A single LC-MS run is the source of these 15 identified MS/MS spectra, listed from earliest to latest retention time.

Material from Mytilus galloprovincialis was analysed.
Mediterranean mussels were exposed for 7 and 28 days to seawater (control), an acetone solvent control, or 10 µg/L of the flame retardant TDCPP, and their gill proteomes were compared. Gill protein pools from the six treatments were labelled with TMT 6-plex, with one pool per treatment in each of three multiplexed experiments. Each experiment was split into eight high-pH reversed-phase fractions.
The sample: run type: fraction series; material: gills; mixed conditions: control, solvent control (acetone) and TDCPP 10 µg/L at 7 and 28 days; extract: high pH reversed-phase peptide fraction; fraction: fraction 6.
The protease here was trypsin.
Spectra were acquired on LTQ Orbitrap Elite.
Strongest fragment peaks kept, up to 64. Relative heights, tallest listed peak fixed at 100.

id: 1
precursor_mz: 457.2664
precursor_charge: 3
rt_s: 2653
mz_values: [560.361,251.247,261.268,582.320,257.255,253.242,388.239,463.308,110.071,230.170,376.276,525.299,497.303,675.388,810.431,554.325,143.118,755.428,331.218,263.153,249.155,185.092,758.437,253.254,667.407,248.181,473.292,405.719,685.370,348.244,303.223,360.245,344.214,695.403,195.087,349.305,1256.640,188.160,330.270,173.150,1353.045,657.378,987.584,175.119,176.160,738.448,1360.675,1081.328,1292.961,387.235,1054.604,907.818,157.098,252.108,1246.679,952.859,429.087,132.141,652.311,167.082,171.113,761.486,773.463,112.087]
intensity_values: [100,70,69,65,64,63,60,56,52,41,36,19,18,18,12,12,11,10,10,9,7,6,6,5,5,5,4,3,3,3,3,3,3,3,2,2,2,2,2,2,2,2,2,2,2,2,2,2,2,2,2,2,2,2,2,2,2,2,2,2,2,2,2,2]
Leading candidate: [TMT6plex]-TGHGIDPSK[TMT6plex]
Assignment confidence: 99%
Backbone bonds with an ion: 8 of 8
Residues whose order the peaks leave open: none
Annotation:
- y3, 560.361
- b4, 582.320
- b2, 388.239
- y2, 463.308
- immonium H, 110.071
- whole tag, 230.170
- y1, 376.276
- b3, 525.299
- a3, 497.303
- y4, 675.388
- b6, 810.431
- a4, 554.325
- internal-GI-CO, 143.118
- b1, 331.218
- b3++, 263.153
- internal-PS, 185.092
- a5, 667.407
- b6++, 405.719
- a1, 303.223
- a2, 360.245
- b5, 695.403
- internal-GH, 195.087
- y4-H2O, 657.378
- internal-PS-CO, 157.098
- internal-GHG, 252.108
- internal-PS-H2O, 167.082
- internal-GI, 171.113

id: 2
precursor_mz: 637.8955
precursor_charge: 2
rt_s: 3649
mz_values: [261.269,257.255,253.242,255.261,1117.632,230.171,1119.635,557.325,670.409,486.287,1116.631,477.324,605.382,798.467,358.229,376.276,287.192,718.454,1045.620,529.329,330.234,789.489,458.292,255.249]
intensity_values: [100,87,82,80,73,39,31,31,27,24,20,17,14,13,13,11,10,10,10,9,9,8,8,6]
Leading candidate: [TMT6plex]-GAQALQTK[TMT6plex]
Assignment confidence: 99%
Backbone bonds with an ion: 7 of 7
Residues whose order the peaks leave open: none
Annotation:
- whole tag, 230.171
- b4, 557.325
- b5, 670.409
- b3, 486.287
- y2, 477.324
- y3, 605.382
- b6, 798.467
- b2, 358.229
- y1, 376.276
- b1, 287.192
- a4, 529.329
- a2, 330.234
- a3, 458.292

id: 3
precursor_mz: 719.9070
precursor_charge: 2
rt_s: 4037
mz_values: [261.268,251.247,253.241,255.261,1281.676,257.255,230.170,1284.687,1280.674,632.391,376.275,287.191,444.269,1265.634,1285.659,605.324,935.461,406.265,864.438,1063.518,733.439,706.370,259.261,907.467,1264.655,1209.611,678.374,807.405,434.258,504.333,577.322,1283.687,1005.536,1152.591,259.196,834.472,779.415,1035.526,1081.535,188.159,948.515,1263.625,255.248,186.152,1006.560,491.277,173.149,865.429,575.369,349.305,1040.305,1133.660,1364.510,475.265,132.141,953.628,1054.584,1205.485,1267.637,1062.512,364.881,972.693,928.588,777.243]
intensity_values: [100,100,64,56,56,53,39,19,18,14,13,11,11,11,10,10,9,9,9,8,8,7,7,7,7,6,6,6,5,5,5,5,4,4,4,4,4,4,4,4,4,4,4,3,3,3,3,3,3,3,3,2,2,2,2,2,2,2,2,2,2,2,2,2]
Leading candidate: [TMT6plex]-GFGNTTGAQK[TMT6plex]
Assignment confidence: 99%
Backbone bonds with an ion: 9 of 9
Residues whose order the peaks leave open: none
Annotation:
- whole tag, 230.170
- y4, 632.391
- y1, 376.275
- b1, 287.191
- b4, 605.324
- b8, 935.461
- a2, 406.265
- b7, 864.438
- b9, 1063.518
- y5, 733.439
- b5, 706.370
- a5, 678.374
- b6, 807.405
- b2, 434.258
- y2, 504.333
- y8, 1005.536
- a1, 259.196
- y6, 834.472
- y7, 948.515
- b3, 491.277
- y3, 575.369

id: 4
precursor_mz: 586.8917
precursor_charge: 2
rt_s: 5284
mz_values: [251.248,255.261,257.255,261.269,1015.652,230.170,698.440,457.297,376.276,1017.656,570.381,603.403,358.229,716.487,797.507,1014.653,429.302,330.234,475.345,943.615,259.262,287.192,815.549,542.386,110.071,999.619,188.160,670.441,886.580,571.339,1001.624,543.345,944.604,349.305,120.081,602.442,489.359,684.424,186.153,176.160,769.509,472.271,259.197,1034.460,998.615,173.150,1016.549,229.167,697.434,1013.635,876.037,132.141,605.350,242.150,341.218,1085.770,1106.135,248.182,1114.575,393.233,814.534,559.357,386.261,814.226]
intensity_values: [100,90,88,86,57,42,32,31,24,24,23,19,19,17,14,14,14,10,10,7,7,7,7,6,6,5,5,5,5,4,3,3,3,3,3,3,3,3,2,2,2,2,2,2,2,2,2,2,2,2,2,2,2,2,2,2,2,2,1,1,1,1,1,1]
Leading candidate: [TMT6plex]-GAVIQVK[TMT6plex]
Assignment confidence: 99%
Backbone bonds with an ion: 6 of 6
Residues whose order the peaks leave open: none
Annotation:
- whole tag, 230.170
- b5, 698.440
- b3, 457.297
- y1, 376.276
- b4, 570.381
- y3, 603.403
- b2, 358.229
- y4, 716.487
- b6, 797.507
- a3, 429.302
- a2, 330.234
- y2, 475.345
- b1, 287.192
- y5, 815.549
- a4, 542.386
- a5, 670.441
- a6, 769.509
- a1, 259.197
- internal-VIQ, 341.218

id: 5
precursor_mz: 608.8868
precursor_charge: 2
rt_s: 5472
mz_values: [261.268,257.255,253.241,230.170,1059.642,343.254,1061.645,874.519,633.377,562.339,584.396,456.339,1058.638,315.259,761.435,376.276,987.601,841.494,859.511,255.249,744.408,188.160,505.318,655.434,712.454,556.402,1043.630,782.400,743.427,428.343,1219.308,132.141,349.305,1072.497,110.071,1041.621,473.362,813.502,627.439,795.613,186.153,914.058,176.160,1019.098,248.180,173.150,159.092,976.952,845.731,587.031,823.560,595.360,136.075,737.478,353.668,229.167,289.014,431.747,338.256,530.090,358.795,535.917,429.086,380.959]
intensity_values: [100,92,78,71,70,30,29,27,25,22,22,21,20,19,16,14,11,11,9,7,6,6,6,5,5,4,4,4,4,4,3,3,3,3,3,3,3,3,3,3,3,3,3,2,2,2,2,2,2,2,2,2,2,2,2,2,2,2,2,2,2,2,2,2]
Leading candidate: [TMT6plex]-LLQAGEK[TMT6plex]
Assignment confidence: 99%
Backbone bonds with an ion: 6 of 6
Residues whose order the peaks leave open: none
Annotation:
- whole tag, 230.170
- b1, 343.254
- y6, 874.519
- y4, 633.377
- y3, 562.339
- b3, 584.396
- b2, 456.339
- a1, 315.259
- y5, 761.435
- y1, 376.276
- b6, 841.494
- y5-NH3, 744.408
- y2, 505.318
- b4, 655.434
- b5, 712.454
- a3, 556.402
- y5-H2O, 743.427
- a2, 428.343
- a6, 813.502
- a4, 627.439

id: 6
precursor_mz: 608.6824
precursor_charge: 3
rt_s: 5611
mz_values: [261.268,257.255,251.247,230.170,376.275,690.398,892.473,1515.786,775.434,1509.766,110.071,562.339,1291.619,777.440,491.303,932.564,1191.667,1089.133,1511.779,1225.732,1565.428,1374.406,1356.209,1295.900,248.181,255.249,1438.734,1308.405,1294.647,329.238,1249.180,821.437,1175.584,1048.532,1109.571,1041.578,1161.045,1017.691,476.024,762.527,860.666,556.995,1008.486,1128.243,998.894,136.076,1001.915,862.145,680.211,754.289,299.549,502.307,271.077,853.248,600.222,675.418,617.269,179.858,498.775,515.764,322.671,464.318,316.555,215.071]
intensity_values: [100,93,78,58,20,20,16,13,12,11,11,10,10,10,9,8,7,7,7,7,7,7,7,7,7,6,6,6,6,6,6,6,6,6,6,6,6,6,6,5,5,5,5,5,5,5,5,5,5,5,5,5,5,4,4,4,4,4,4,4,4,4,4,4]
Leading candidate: [TMT6plex]-VK[TMT6plex]MDAMGAADK[TMT6plex]
Assignment confidence: 90%
Backbone bonds with an ion: 8 of 10
Residues whose order the peaks leave open: K2-D4
Annotation:
- whole tag, 230.170
- y1, 376.275
- y5, 690.398
- y7, 892.473
- y3, 562.339
- y2, 491.303
- b4, 932.564
- b7, 1191.667
- b1, 329.238
- y6, 821.437
- b5++, 502.307

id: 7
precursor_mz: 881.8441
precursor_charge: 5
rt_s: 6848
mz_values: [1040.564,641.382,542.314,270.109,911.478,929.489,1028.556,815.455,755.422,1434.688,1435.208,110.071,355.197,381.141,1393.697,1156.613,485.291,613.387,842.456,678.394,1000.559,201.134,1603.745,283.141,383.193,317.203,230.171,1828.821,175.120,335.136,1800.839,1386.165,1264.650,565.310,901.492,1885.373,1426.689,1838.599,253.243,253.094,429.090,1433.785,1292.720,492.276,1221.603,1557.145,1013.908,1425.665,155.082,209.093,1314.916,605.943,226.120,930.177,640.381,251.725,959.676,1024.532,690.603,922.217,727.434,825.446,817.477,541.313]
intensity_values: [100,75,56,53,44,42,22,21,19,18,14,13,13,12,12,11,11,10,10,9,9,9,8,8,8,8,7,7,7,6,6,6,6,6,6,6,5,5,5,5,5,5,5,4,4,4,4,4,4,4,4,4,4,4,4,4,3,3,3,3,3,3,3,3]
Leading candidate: [TMT6plex]-SPAGVNSSVQPGDLPGQYQEQGRPSVFESHPQHLYGVAR
Assignment confidence: 90%
Backbone bonds with an ion: 16 of 38
Residues whose order the peaks leave open: P2-A3, P11-F27, S29-H30, P31-Q32, Y35-A38
Annotation:
- y9, 1040.564
- b5, 641.382
- b4, 542.314
- internal-PGD, 270.109
- b8-H2O, 911.478
- b8, 929.489
- b9, 1028.556
- y7, 815.455
- b6, 755.422
- immonium H, 110.071
- y12, 1393.697
- b10, 1156.613
- b3, 485.291
- a5, 613.387
- b7, 842.456
- y6, 678.394
- a9, 1000.559
- internal-QPG, 283.141
- internal-PGDL, 383.193
- b1, 317.203
- whole tag, 230.171
- y1, 175.120
- y11, 1264.650
- y5, 565.310
- a8, 901.492
- internal-PG, 155.082
- internal-QP, 226.120
- a6, 727.434

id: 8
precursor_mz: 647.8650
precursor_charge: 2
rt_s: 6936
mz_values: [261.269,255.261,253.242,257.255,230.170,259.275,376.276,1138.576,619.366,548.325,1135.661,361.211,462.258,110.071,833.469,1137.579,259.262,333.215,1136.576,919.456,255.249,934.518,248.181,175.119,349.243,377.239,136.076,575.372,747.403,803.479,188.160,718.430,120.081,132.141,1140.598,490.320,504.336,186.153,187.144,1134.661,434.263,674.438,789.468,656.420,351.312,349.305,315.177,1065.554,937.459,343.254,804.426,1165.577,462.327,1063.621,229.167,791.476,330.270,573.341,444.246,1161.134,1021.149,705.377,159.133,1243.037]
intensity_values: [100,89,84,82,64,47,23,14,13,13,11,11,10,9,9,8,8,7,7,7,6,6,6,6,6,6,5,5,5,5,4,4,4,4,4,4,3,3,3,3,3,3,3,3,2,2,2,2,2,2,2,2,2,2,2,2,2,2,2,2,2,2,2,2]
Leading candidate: [TMT6plex]-MTWVGDK[TMT6plex]
Assignment confidence: 90%
Backbone bonds with an ion: 5 of 6
Residues whose order the peaks leave open: W3-V4
Annotation:
- whole tag, 230.170
- y1, 376.276
- y3, 548.325
- b1, 361.211
- b2, 462.258
- y5, 833.469
- a1, 333.215
- b6, 919.456
- y6, 934.518
- b4, 747.403
- a2, 434.263
- b5, 804.426
- b2-H2O, 444.246

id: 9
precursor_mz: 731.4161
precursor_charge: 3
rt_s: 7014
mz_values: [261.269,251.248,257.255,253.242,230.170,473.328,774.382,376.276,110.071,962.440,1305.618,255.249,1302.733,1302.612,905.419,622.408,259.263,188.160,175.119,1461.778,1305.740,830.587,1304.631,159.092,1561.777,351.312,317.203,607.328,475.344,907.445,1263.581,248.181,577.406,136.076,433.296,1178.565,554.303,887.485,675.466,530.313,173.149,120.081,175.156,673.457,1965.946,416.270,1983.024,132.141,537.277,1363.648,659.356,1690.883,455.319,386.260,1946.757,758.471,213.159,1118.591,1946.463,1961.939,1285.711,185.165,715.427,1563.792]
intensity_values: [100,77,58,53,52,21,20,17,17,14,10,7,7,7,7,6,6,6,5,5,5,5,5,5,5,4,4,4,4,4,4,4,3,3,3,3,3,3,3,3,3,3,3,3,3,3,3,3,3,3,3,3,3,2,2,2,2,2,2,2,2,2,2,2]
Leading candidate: [TMT6plex]-SVNEDMGPFGVK[TMT6plex]PK[TMT6plex]
Assignment confidence: 99%
Backbone bonds with an ion: 11 of 13
Residues whose order the peaks leave open: P8-G10
Annotation:
- whole tag, 230.170
- y2, 473.328
- b5, 774.382
- y1, 376.276
- b7, 962.440
- b6, 905.419
- y3, 830.587
- b1, 317.203
- b10, 1263.581
- b3, 530.313
- immonium F, 120.081
- b2, 416.270
- b4, 659.356
- y2-H2O, 455.319

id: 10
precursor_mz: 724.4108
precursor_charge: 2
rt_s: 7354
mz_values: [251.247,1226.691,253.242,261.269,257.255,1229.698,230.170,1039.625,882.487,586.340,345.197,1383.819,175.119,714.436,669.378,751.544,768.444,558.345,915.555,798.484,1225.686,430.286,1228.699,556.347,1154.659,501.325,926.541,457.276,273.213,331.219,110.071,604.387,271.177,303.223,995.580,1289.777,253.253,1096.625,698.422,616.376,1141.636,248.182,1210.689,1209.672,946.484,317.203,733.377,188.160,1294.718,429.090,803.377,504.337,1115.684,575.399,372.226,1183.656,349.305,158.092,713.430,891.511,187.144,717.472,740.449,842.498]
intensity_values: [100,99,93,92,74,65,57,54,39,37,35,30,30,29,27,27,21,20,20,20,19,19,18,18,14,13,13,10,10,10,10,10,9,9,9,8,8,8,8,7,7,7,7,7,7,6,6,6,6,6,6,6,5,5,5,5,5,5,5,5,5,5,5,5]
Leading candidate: [TMT6plex]-DLQM[Oxidation]VNITLR
Assignment confidence: 90%
Backbone bonds with an ion: 6 of 9
Residues whose order the peaks leave open: L2-Q3, I7-L9
Annotation:
- whole tag, 230.170
- y9-CH4SO, 1039.625
- b6-CH4SO, 882.487
- b3, 586.340
- b1, 345.197
- y1, 175.119
- b4-CH4SO, 669.378
- b5-CH4SO, 768.444
- a3, 558.345
- y7-CH4SO, 798.484
- a2, 430.286
- y8-CH4SO, 926.541
- y2-NH3, 271.177
- b8-CH4SO, 1096.625
- y6-NH3, 698.422
- y5, 616.376
- b6, 946.484
- a1, 317.203
- b4, 733.377
- y3-NH3, 372.226
- y1-NH3, 158.092

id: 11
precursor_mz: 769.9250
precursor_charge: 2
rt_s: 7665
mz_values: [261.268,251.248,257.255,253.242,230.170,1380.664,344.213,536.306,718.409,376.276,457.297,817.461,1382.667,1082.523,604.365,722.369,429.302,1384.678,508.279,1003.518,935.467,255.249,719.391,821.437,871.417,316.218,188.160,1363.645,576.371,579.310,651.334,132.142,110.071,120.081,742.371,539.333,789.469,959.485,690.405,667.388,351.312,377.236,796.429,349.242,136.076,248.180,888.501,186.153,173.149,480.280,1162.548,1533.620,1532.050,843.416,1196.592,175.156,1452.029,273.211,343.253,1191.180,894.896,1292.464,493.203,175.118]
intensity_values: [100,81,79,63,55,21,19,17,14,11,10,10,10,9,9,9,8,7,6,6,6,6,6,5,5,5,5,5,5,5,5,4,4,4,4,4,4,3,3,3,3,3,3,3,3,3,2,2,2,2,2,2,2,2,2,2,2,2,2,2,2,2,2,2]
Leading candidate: [TMT6plex]-NLFNVADC[Carbamidomethyl]K[TMT6plex]
Assignment confidence: 99%
Backbone bonds with an ion: 8 of 8
Residues whose order the peaks leave open: none
Annotation:
- whole tag, 230.170
- b1, 344.213
- y2, 536.306
- b4, 718.409
- y1, 376.276
- b2, 457.297
- b3, 604.365
- y4, 722.369
- a2, 429.302
- y5, 821.437
- a1, 316.218
- a3, 576.371
- y3, 651.334
- immonium F, 120.081

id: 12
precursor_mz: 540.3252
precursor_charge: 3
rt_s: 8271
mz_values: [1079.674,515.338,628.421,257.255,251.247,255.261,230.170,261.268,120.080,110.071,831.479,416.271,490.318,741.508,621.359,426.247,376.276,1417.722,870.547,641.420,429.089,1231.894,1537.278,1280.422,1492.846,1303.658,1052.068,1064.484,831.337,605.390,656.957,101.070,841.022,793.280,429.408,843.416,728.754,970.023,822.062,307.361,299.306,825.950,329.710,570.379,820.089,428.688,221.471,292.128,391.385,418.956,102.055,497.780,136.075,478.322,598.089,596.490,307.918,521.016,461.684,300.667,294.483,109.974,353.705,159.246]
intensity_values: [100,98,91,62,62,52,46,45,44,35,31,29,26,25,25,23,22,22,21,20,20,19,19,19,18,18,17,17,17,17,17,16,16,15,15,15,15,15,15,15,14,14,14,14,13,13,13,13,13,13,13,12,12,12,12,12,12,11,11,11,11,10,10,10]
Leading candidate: [TMT6plex]-SVVLLEQMNK[TMT6plex]
Assignment confidence: 99%
Backbone bonds with an ion: 8 of 9
Residues whose order the peaks leave open: S1-V2
Annotation:
- b3, 515.338
- b4, 628.421
- whole tag, 230.170
- b2, 416.271
- y2, 490.318
- b5, 741.508
- y3, 621.359
- y1, 376.276
- b6, 870.547
- immonium Q, 101.070
- immonium E, 102.055

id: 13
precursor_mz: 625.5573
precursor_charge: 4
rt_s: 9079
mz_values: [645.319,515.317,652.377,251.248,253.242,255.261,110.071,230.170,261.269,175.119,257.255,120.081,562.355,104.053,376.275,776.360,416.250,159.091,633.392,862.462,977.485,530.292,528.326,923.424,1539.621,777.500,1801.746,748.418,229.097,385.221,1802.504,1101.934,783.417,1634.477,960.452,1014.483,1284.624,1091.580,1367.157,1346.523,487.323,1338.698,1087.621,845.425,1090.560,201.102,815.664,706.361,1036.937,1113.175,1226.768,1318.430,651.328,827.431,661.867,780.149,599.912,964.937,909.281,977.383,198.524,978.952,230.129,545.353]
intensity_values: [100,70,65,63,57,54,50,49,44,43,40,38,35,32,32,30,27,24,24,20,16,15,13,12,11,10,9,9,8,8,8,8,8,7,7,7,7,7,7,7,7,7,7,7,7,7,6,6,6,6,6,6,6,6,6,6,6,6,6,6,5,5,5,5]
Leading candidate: [TMT6plex]-WNDMFSQDRLDAMDTLRR
Assignment confidence: 99%
Backbone bonds with an ion: 10 of 17
Residues whose order the peaks leave open: S6-R9, A12-D14, T15-R17
Annotation:
- b3, 645.319
- whole tag, 230.170
- y1, 175.119
- immonium F, 120.081
- immonium M, 104.053
- b4, 776.360
- b1, 416.250
- immonium W, 159.091
- y7, 862.462
- y8, 977.485
- b2, 530.292
- y4-NH3, 528.326
- b5, 923.424
- internal-DRL, 385.221
- y8-NH3, 960.452
- y7-NH3, 845.425
- y9, 1090.560
- y4, 545.353

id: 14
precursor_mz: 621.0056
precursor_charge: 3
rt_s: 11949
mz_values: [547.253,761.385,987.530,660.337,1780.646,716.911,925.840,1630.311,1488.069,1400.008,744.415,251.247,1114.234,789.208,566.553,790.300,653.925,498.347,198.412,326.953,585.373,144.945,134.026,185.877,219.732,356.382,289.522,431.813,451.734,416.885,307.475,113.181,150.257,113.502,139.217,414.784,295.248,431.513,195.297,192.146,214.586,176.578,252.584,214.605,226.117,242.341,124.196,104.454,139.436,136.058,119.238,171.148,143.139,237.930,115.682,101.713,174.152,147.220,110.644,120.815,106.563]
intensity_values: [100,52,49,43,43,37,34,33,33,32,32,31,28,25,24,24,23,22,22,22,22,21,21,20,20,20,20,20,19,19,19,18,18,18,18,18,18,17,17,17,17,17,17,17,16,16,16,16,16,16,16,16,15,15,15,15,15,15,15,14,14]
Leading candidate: [TMT6plex]-DSDLTLGSVLNVWGR
Assignment confidence: 90%
Backbone bonds with an ion: 5 of 14
Residues whose order the peaks leave open: D1-D3, G7-V9, L10-R15
Annotation:
- b3, 547.253
- b5, 761.385
- y9, 987.530
- b4, 660.337
- y6, 744.415

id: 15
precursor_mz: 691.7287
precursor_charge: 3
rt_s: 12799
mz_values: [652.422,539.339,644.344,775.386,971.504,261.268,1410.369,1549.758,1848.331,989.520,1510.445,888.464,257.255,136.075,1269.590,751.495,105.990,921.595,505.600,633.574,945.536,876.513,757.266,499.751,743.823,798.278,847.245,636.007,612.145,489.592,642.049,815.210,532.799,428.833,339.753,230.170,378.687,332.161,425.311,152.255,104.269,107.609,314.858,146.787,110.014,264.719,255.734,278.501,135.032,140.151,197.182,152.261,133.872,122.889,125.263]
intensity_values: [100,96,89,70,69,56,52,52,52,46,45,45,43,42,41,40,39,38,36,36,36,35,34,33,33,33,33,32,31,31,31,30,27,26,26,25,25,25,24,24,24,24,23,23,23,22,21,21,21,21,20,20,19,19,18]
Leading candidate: [TMT6plex]-EGLDMLTIGYVIYK[TMT6plex]
Assignment confidence: 99%
Backbone bonds with an ion: 7 of 13
Residues whose order the peaks leave open: E1-D4, I8-Y10, Y13-K14
Annotation:
- y3, 652.422
- y2, 539.339
- b4, 644.344
- b5, 775.386
- b7-H2O, 971.504
- b7, 989.520
- b6, 888.464
- immonium Y, 136.075
- y4, 751.495
- whole tag, 230.170